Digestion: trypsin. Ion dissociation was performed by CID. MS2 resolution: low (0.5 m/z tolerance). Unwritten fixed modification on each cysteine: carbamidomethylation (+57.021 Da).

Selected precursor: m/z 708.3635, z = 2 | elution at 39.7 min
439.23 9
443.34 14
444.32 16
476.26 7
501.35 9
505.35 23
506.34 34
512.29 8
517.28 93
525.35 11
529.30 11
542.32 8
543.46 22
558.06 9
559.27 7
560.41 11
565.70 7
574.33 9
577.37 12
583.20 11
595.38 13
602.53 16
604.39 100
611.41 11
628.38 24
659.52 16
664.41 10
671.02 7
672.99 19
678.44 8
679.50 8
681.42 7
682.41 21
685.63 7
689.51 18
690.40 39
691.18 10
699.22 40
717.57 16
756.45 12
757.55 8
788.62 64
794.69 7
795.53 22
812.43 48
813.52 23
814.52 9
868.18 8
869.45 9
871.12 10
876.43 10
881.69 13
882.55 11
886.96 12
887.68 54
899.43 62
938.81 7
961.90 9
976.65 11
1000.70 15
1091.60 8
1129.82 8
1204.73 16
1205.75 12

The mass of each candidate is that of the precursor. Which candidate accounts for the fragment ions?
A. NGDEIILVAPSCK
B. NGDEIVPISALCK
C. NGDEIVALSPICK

Selected: C, NGDEIVALSPICK. Matched ions (b and y): 6 for A, 9 for B and 14 for C.

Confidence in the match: firm
Annotation:
444.32: y(8)²⁺
512.29: b(5)-NH3
517.28: y(4)
529.30: b(5)
565.70: y(10)²⁺
604.39: y(5)
611.41: b(6)-NH3
628.38: b(6)
681.42: b(7)-H2O
682.41: b(7)-NH3
717.57: y(6)
788.62: y(7)
795.53: b(8)-NH3
812.43: b(8)
813.52: b(8) M+1
887.68: y(8)
899.43: b(9)
1000.70: y(9)
1091.60: b(11)-H2O
1129.82: y(10)